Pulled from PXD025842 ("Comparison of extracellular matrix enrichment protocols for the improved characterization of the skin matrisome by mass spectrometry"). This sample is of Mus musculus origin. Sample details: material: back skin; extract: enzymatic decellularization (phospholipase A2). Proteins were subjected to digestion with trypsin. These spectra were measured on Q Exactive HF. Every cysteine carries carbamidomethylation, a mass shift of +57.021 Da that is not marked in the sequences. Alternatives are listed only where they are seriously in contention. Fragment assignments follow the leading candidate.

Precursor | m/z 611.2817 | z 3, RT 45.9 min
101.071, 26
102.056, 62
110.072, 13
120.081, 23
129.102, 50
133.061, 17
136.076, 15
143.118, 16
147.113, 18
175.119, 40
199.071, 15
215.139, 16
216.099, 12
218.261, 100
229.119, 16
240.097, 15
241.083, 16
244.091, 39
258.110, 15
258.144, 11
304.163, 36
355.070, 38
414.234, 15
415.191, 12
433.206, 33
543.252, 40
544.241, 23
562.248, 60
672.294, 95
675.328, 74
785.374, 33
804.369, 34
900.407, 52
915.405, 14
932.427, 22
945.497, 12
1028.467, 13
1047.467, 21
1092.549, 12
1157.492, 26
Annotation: 672.294 = b5+, 675.328 = y5+, 102.056 = imm. E, 562.248 = y4+, 900.407 = b7+, 175.119 = y1+, 543.252 = b4+, 244.091 = int. DQ, 304.163 = y2+, 804.369 = y6+, 433.206 = y3+, 785.374 = b6+, 101.071 = imm. Q, 1157.492 = b9+, 544.241 = y4-H2O+, 932.427 = y7+, 1047.467 = y8+, 229.119 = int. LD, 258.110 = int. EQ, 240.097 = int. EQ-H2O, 915.405 = y7-NH3+, 1028.467 = b8+, 216.099 = int. DQ-CO, 415.191 = b3+
Ranked matches:
1. REEQELDQELEEER, probability 0.99
Monoisotopic mass: 1830.8232 Da
Precursor mass error: +0.1 ppm
Intensity explained: 68%
Bonds covered: 11 of 13
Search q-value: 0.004
Source protein: Trichohyalin (Tchh, A0A0B4J1F9)
Protein's organism: Mus musculus
Observed mass: 1830.823 Da
Specificity: one end was not made by the enzyme
Stretches of unproven order: R1-E3